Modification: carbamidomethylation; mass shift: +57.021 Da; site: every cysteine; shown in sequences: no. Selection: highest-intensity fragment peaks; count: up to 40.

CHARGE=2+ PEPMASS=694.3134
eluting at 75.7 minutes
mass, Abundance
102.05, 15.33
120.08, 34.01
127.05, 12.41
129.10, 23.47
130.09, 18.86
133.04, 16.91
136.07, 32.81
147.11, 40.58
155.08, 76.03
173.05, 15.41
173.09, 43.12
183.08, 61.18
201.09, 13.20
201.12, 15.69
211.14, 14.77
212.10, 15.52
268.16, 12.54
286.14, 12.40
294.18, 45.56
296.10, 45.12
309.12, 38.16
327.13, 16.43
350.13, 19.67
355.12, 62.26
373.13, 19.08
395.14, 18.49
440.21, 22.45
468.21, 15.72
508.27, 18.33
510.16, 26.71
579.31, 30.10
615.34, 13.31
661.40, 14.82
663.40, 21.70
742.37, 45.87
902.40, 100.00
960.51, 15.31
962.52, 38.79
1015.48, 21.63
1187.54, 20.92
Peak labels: 902.40: y7, 355.12: b4-H2O, 183.08: b2-H2O, 742.37: y6, 294.18: y2, 173.09: a2, 147.11: y1, 120.08: immonium F, 136.07: immonium Y, 579.31: y5, 510.16: internal-CYAD, 129.10: y1-H2O, 1015.48: y8, 1187.54: y10, 350.13: internal-YAD, 373.13: b4, 130.09: y1-NH3, 395.14: internal-CYA, 508.27: y4, 133.04: immonium C(cam), 468.21: b5-H2O, 173.05: internal-GD, 102.05: a1, 201.09: b2, 286.14: internal-GDI
Shortlist: {"EAGDICYADVFK": "firm, 99%"}
Matched intensity: 67%; Backbone bonds with an ion: 8 of 11; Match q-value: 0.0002; Precursor neutral mass: 1386.612 Da

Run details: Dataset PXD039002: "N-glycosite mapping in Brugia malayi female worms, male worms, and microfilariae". The sample is from Brugia malayi. Sample details: material: whole worms; time: adult female; treatment: PNGase F deglycosylation in 18O water; extract: total tryptic peptides (no enrichment). Enzyme: trypsin. MS2 spectra: HCD, acquired on Q Exactive.